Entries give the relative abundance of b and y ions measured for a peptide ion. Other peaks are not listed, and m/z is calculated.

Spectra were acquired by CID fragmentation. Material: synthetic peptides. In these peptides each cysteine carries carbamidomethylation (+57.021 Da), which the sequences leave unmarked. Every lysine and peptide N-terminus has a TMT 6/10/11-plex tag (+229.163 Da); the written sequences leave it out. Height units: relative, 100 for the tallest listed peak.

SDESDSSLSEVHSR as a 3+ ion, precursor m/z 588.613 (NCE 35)
- 175.119; 5 (y1)
- 200.109; 3 (y3²⁺)
- 249.643; 5 (y4²⁺)
- 262.151; 16 (y2)
- 314.164; 2 (y5²⁺)
- 317.202; 3 (b1)
- 357.680; 20 (y6²⁺)
- 399.210; 36 (y3)
- 414.222; 17 (y7²⁺)
- 432.229; 12 (b2)
- 457.738; 8 (y8²⁺)
- 498.278; 38 (y4)
- 501.254; 26 (y9²⁺)
- 558.768; 15 (y10²⁺)
- 561.272; 27 (b3)
- 602.284; 7 (y11²⁺)
- 627.321; 39 (y5)
- 648.304; 14 (b4)
- 666.805; 8 (y12²⁺)
- 714.353; 100 (y6)
- 724.318; 2 (y13²⁺)
- 751.844; 23 (b12²⁺)
- 763.331; 39 (b5)
- 795.360; 22 (b13²⁺)
- 827.437; 16 (y7)
- 850.363; 13 (b6)
- 914.469; 6 (y8)
- 937.395; 28 (b7)
- 1001.501; 3 (y9)
- 1050.479; 8 (b8)
- 1137.511; 2 (b9)

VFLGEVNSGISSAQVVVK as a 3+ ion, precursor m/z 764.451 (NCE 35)
- 376.276; 79 (y1)
- 475.344; 79 (y2)
- 476.307; 14 (b2)
- 574.413; 100 (y3)
- 673.481; 21 (y4)
- 801.540; 43 (y5)
- 872.577; 7 (y6)
- 874.524; 14 (b6)
- 959.609; 29 (y7)
- 988.567; 14 (b7)
- 1046.641; 7 (y8)
- 1132.620; 7 (b9)
- 1245.704; 14 (b10)

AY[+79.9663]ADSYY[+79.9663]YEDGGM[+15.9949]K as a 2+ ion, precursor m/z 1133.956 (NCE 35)
- 376.276; 12 (y1)
- 523.311; 2 (y2)
- 544.237; 10 (b2)
- 580.333; 3 (y3)
- 615.274; 7 (b3)
- 637.354; 52 (y4)
- 730.301; 100 (b4)
- 752.381; 14 (y5)
- 817.333; 10 (b5)
- 881.424; 9 (y6)
- 980.396; 12 (b6)
- 983.856; 2 (y13²⁺)
- 1044.487; 42 (y7)
- 1223.426; 21 (b7)
- 1287.517; 11 (y8)
- 1386.489; 9 (b8)
- 1450.580; 5 (y9)
- 1515.532; 17 (b9)
- 1537.612; 44 (y10)
- 1630.559; 72 (b10)
- 1652.639; 5 (y11)
- 1687.580; 4 (b11)
- 1723.676; 4 (y12)
- 1744.602; 3 (b12)
- 1891.637; 4 (b13)
- 1966.706; 1 (y13)

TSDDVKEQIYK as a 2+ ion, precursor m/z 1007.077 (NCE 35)
- 331.218; 3 (b1)
- 376.276; 22 (y1)
- 418.250; 4 (b2)
- 533.277; 46 (b3)
- 539.339; 42 (y2)
- 552.819; 2 (b6²⁺)
- 617.340; 7 (b7²⁺)
- 633.895; 5 (y6²⁺)
- 648.304; 74 (b4)
- 652.423; 15 (y3)
- 681.369; 23 (b8²⁺)
- 683.429; 99 (y7²⁺)
- 737.911; 12 (b9²⁺)
- 740.942; 100 (y8²⁺)
- 747.372; 10 (b5)
- 780.482; 33 (y4)
- 798.456; 8 (y9²⁺)
- 819.443; 24 (b10²⁺)
- 841.972; 16 (y10²⁺)
- 909.524; 26 (y5)
- 1104.630; 20 (b6)
- 1233.673; 33 (b7)
- 1266.782; 23 (y6)
- 1361.731; 25 (b8)
- 1365.851; 56 (y7)
- 1474.815; 25 (b9)
- 1480.878; 47 (y8)
- 1595.905; 3 (y9)
- 1637.879; 19 (b10)
- 1682.937; 7 (y10)

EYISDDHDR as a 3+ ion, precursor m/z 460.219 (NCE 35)
- 175.119; 19 (y1)
- 214.106; 29 (y3²⁺)
- 271.620; 51 (y4²⁺)
- 290.146; 16 (y2)
- 329.133; 25 (y5²⁺)
- 359.213; 13 (b1)
- 372.649; 57 (y6²⁺)
- 427.205; 22 (y3)
- 429.191; 11 (y7²⁺)
- 510.723; 3 (y8²⁺)
- 522.276; 100 (b2)
- 542.232; 24 (y4)
- 545.256; 9 (b7²⁺)
- 602.770; 27 (b8²⁺)
- 635.360; 59 (b3)
- 657.259; 38 (y5)
- 722.392; 9 (b4)
- 744.291; 58 (y6)
- 837.419; 23 (b5)
- 857.375; 1 (y7)
- 952.446; 11 (b6)

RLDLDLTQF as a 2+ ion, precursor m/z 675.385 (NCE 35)
- 294.145; 5 (y2)
- 364.237; 2 (b4²⁺)
- 386.271; 6 (b1)
- 395.193; 3 (y3)
- 421.750; 72 (b5²⁺)
- 478.292; 8 (b6²⁺)
- 499.355; 2 (b2)
- 508.277; 4 (y4)
- 528.816; 14 (b7²⁺)
- 592.845; 100 (b8²⁺)
- 614.382; 22 (b3)
- 623.304; 1 (y5)
- 727.466; 4 (b4)
- 736.388; 3 (y6)
- 842.493; 28 (b5)
- 955.577; 10 (b6)
- 1056.625; 12 (b7)
- 1184.684; 2 (b8)

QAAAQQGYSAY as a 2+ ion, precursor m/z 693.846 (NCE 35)
- 253.118; 5 (y2)
- 340.150; 30 (y3)
- 358.229; 10 (b1)
- 429.266; 10 (b2)
- 500.303; 20 (b3)
- 503.214; 10 (y4)
- 560.235; 60 (y5)
- 571.340; 25 (b4)
- 699.399; 35 (b5)
- 816.352; 15 (y7)
- 827.457; 40 (b6)
- 884.479; 35 (b7)
- 887.389; 15 (y8)
- 958.427; 5 (y9)
- 1029.464; 5 (y10)
- 1047.542; 100 (b8)
- 1134.574; 20 (b9)

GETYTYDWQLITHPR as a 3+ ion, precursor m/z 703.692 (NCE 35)
- 255.643; 2 (y4²⁺)
- 272.172; 28 (y2)
- 287.192; 3 (b1)
- 312.185; 2 (y5²⁺)
- 368.727; 8 (y6²⁺)
- 409.231; 29 (y3)
- 416.234; 6 (b2)
- 432.756; 3 (y7²⁺)
- 510.278; 75 (y4)
- 517.282; 18 (b3)
- 525.796; 34 (y8²⁺)
- 583.309; 14 (y9²⁺)
- 623.362; 100 (y5)
- 664.841; 9 (y10²⁺)
- 680.345; 48 (b4)
- 715.365; 3 (y11²⁺)
- 736.446; 73 (y6)
- 781.393; 34 (b5)
- 796.896; 4 (y12²⁺)
- 847.420; 9 (y13²⁺)
- 864.505; 32 (y7)
- 911.942; 10 (y14²⁺)
- 919.452; 30 (b13²⁺)
- 944.456; 34 (b6)
- 967.978; 14 (b14²⁺)
- 1050.584; 8 (y8)
- 1059.483; 97 (b7)
- 1165.611; 6 (y9)
- 1245.562; 13 (b8)
- 1328.675; 2 (y10)
- 1373.621; 12 (b9)
- 1486.705; 5 (b10)
- 1599.789; 2 (b11)
- 1700.837; 2 (b12)

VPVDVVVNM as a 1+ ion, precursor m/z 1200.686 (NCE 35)
- 426.291; 1 (b2)
- 525.360; 6 (b3)
- 640.387; 77 (b4)
- 739.455; 49 (b5)
- 838.524; 94 (b6)
- 872.455; 29 (y8)
- 937.592; 100 (b7)
- 1051.635; 61 (b8)

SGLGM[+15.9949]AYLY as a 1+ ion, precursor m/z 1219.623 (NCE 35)
- 374.224; 2 (b2)
- 487.308; 9 (b3)
- 544.329; 11 (b4)
- 691.365; 11 (b5)
- 762.402; 20 (b6)
- 903.428; 2 (y8)
- 925.465; 57 (b7)
- 1038.549; 100 (b8)